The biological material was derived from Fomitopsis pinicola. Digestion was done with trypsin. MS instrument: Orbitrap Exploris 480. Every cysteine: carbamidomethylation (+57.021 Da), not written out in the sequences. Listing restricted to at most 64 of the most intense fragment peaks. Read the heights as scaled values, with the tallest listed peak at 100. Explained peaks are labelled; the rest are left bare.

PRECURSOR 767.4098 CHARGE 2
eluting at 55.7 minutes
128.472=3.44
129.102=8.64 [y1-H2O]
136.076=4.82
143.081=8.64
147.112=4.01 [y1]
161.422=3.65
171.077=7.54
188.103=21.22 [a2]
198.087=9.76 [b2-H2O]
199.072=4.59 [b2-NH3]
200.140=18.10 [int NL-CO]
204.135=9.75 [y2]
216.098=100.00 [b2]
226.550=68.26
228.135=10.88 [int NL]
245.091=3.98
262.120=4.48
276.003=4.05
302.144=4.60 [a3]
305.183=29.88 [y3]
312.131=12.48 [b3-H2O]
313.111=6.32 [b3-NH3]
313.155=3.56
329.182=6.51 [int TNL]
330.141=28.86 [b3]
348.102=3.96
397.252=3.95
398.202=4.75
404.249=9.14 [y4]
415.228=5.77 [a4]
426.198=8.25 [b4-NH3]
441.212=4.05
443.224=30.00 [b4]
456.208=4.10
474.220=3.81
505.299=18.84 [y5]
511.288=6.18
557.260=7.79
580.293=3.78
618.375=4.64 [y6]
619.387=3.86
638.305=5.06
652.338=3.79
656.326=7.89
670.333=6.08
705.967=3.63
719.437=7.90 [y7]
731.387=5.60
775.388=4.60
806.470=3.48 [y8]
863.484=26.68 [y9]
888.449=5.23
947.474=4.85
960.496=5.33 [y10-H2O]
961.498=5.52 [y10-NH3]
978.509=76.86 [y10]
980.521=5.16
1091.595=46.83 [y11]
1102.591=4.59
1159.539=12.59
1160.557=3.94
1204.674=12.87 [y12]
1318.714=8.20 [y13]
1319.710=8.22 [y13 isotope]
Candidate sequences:
- NTNLIDGSTLTVTGK (99%)
Mods: none
Monoisotopic mass: 1532.8046 Da
Mass error: +0.3 ppm
Explained intensity: 71%
Backbone bonds with an ion: 13 of 14
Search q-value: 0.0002